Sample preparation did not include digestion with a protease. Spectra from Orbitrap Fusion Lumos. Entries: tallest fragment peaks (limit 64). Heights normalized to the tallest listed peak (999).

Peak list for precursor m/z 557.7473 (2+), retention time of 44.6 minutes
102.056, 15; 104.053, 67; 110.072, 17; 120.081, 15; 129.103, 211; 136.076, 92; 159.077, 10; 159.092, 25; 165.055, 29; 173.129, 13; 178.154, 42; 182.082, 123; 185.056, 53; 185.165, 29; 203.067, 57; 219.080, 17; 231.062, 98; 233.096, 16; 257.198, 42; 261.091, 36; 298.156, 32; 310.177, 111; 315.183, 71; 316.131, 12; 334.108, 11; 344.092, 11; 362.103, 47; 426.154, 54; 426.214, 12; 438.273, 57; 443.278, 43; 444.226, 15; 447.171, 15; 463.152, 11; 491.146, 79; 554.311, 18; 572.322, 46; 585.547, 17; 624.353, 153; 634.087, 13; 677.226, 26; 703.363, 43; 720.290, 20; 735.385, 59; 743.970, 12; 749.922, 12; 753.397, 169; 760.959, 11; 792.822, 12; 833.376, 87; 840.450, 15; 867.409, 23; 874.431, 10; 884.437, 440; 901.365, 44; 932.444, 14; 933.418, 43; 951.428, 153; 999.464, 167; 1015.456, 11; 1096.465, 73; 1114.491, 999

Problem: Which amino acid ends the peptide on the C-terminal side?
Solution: Tyrosine [Y].

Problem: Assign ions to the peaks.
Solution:
- 182.082: y1 +Y
- 310.177: y2 +K
- 438.273: y3 +K
- 624.353: y4 +W
- 753.397: y5 +E
- 884.437: y6 +M
- 999.464: y7 +D
- 231.062: b2 +DD
- 362.103: b3 +M
- 491.146: b4 +E
- 677.226: b5 +W
- 933.418: b7 +KK
- 735.385: y5-18
- 867.409: y6-17
- 344.092: b3-18
- 203.067: a2
- 334.108: a3
- 463.152: a4
- 1114.491: prec
- 233.096: internal ME-28
- 257.198: internal KK
- 261.091: internal ME
- 315.183: internal WK
- 316.131: internal EW
- 426.214: internal EWK-18
- 443.278: internal WKK
- 444.226: internal EWK
- 447.171: internal MEW
- 572.322: internal EWKK
- 102.056: imm. E
- 104.053: imm. M
- 136.076: imm. Y
- 159.092: imm. W

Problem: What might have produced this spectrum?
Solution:
1) DDMEWKKY: 0.99

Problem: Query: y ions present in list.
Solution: y1, y2, y3, y4, y5, y6 and y7.

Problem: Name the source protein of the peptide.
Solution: Protein SGT1 homolog (SUGT1, Q9Y2Z0), residues 358 to 365.

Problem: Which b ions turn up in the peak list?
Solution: b2, b3, b4, b5 and b7.